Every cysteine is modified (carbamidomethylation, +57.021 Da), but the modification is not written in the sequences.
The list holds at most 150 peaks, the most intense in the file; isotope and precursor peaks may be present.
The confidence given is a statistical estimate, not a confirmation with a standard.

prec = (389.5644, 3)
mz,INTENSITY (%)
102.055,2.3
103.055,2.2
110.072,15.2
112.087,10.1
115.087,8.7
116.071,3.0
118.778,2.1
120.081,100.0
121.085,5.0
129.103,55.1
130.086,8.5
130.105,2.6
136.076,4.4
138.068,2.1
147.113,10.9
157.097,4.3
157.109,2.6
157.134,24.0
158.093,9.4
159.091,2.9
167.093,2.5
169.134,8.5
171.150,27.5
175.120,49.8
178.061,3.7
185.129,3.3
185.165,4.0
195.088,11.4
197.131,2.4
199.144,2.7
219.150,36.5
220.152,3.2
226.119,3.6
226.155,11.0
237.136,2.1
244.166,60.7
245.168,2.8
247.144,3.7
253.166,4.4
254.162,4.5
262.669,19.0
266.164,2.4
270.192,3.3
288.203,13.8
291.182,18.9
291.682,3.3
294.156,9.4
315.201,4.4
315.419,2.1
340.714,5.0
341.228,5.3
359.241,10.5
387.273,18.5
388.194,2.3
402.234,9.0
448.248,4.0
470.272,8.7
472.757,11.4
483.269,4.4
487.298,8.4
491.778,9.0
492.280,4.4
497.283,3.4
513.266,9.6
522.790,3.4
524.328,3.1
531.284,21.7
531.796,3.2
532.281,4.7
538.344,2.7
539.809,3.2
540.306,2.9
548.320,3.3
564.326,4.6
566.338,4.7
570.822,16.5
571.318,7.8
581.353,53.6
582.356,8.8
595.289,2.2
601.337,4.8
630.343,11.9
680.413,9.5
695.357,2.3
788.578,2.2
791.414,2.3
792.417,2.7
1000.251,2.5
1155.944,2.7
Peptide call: ALRPQNQALR
Posterior probability: 0.99
Not ruled out: -
PTMs: none; Elemental formula: C49H87N19O14; Calculated monoisotopic mass: 1165.6680 Da; Mass error: +2.9 ppm; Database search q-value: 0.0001; Protein's organism: Neurospora crassa; Order not shown by the fragments: P4-Q5
Peak identities:
mz,ion
175.120,y1+
288.203,y2+
359.241,y3+
487.298,y4+
601.337,y5+
491.778,y8++
548.320,y9++
185.129,b2+
341.228,b3+
566.338,b5+
157.109,y1-H2O+
158.093,y1-NH3+
270.192,y2-H2O+
470.272,y4-NH3+
483.269,y8-NH3++
539.809,y9-NH3++
791.414,b7-NH3+
157.134,a2+
538.344,a5+
112.087,Imm-R-NH3
492.280,y8++ isotope
540.306,y9-NH3++ isotope

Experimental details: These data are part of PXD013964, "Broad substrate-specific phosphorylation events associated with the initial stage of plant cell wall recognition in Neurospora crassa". Origin (species): Neurospora crassa. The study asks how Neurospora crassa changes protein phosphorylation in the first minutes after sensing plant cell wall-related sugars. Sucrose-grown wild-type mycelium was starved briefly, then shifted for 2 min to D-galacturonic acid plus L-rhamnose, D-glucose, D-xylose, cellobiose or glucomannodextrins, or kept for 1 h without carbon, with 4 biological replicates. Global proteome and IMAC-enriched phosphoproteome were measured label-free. Experimental condition: strain: FGSC 2489; genotype: wild type; medium: Vogel's salts, pre-grown on 2% sucrose; treatment: D-xylose; dose: 2 mM; time: 2 minute. The digesting enzyme was trypsin. The instrument in this experiment was Q Exactive.